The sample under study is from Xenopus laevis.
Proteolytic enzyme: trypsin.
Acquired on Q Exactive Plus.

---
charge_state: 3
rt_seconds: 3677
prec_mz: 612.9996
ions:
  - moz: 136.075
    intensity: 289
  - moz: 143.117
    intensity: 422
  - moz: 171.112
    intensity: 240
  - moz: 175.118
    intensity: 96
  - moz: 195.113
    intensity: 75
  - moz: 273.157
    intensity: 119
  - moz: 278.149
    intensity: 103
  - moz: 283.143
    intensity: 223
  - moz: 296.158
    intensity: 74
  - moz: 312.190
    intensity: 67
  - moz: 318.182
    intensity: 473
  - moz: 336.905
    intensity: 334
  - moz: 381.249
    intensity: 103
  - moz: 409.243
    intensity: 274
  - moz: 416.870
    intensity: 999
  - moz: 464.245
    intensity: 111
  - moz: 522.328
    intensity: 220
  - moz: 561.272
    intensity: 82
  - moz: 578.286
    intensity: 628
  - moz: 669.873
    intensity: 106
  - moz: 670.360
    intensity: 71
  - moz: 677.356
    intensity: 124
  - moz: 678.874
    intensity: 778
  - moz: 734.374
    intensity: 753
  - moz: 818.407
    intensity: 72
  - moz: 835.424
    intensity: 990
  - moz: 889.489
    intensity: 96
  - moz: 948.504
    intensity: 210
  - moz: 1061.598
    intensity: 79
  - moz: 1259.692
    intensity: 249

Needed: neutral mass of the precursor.
In daltons, 1835.977, from (m/z − 1.00728) × 3.

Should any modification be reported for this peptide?
Negative.

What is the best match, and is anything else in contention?
GLFYPPTLITGVNTTSR
ID confidence: secure, 99%
Other candidates: none close

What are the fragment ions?
imm(Y) = 136.08 | a2 = 143.12 | b2 = 171.11 | y1 = 175.12 | internal PP = 195.11 | internal PPT-18 = 278.15 | internal PPT = 296.16 | internal PTL = 312.19 | b3 = 318.18 | internal PPTL = 409.24 | y4 = 464.25 | internal PPTLI = 522.33 | b5 = 578.29 | y13-18^2+ = 669.87 | y13-17^2+ = 670.36 | y6 = 677.36 | y13^2+ = 678.87 | y7 = 734.37 | y8-17 = 818.41 | y8 = 835.42 | b8 = 889.49 | y9 = 948.50 | y10 = 1061.60 | b12 = 1259.69

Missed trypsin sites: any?
None were missed.